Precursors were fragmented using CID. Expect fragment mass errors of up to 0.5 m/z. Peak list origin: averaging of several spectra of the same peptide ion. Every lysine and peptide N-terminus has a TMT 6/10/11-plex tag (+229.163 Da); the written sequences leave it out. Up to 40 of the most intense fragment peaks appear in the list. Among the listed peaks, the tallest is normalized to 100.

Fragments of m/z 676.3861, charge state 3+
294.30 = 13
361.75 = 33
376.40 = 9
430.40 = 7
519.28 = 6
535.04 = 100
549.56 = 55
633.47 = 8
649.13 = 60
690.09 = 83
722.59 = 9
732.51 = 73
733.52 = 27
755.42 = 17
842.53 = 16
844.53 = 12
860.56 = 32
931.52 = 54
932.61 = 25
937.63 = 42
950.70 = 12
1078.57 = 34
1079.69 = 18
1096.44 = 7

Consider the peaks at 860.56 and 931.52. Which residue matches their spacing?
Between the peaks lies a gap of 70.96, matching alanine (A), for which the residue mass is 71.04.

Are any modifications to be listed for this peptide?
The answer is no.

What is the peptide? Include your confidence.
KYQAFAQTLQQSR
Estimated confidence: 0.99

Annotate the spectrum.
732.51 y6, 860.56 y7, 931.52 y8, 1078.57 y9, 294.30 b1^2, 1096.44 b5, 755.42 b9^2, 842.53 y7-H2O, 690.09 b8-H2O^2, 722.59 a2

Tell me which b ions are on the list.
b1, b5 and b9.

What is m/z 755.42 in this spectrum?
At m/z 755.42 the ion is b9^2, which denotes the first 9 residues (KYQAFAQTL), charge 2+.

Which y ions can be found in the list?
y6, y7, y8 and y9.